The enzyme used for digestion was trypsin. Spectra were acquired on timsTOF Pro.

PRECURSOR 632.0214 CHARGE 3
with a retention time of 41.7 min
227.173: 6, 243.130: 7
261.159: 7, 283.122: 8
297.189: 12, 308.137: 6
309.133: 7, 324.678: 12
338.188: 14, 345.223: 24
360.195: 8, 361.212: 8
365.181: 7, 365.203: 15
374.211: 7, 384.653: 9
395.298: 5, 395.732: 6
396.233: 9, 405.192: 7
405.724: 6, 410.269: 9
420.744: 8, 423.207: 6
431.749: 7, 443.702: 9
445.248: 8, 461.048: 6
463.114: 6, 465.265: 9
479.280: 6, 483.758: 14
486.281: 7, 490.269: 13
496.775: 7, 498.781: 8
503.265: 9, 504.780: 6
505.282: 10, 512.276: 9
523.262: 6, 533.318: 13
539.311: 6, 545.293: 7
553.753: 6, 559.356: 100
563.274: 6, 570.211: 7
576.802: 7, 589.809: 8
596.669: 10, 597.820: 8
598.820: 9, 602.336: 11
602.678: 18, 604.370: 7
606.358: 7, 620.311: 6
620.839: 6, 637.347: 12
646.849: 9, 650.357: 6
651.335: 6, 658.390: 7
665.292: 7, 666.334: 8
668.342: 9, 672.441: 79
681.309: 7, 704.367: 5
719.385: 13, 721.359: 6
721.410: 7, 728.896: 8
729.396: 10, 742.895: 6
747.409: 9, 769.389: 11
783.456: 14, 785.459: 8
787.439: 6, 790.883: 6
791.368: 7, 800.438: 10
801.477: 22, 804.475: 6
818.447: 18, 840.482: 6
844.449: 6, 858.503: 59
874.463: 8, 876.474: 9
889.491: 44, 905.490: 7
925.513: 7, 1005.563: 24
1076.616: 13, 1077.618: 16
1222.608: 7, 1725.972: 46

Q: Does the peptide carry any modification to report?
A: Negative.

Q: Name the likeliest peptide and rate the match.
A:
- APGVLGHSVAFGELTIVAR (99%)

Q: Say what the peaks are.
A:
* 345.223 = y3
* 360.195 = b8(2+)
* 420.744 = y8-18(2+)
* 445.248 = b10(2+)
* 559.356 = y5
* 672.441 = y6
* 719.385 = b8
* 728.896 = y14(2+)
* 729.396 = y14(2+) isotope
* 800.438 = b9-18
* 801.477 = y7
* 818.447 = b9
* 840.482 = y8-18
* 858.503 = y8
* 889.491 = b10
* 1005.563 = y9
* 1076.616 = y10
* 1077.618 = y10 isotope
* 1222.608 = b13
* 1725.972 = y17